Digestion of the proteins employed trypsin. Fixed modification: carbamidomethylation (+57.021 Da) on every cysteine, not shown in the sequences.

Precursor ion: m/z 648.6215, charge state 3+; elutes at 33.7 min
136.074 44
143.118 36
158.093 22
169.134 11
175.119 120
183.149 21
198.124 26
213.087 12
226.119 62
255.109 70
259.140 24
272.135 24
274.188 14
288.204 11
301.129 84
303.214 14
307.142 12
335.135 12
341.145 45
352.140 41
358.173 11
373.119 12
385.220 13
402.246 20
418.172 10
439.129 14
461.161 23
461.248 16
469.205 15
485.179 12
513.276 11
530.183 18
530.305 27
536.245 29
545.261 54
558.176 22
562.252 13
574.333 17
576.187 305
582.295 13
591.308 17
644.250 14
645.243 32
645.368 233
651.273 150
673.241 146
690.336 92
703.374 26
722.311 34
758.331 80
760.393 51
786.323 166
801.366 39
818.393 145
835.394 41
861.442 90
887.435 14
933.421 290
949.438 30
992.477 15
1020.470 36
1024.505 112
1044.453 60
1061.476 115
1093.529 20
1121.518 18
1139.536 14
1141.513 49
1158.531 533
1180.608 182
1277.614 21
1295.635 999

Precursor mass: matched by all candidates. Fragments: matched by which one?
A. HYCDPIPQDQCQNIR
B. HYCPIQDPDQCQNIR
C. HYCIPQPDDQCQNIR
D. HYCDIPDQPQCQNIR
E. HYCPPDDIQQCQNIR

(A)
Per candidate, the matched b and y ions number 14 for A, 9 for B, 9 for C, 11 for D and 8 for E.

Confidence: 0.99
Assigned peaks: 136.074 immonium Y; 158.093 y1-NH3; 175.119 y1; 198.124 int. PQ-CO; 213.087 int. DP; 226.119 int. PQ; 288.204 y2; 301.129 b2; 341.145 int. PQD; 373.119 int. CDP; 385.220 y3-NH3; 402.246 y3; 439.129 int. YCD; 461.161 b3; 469.205 int. PQDQ; 513.276 y4-NH3; 530.305 y4; 558.176 b4-H2O; 576.187 b4; 645.243 a5; 673.241 b5; 690.336 y5; 758.331 a6; 786.323 b6; 801.366 y6-NH3; 818.393 y6; 933.421 y7; 1044.453 y8-NH3; 1061.476 y8; 1141.513 y9-NH3; 1158.531 y9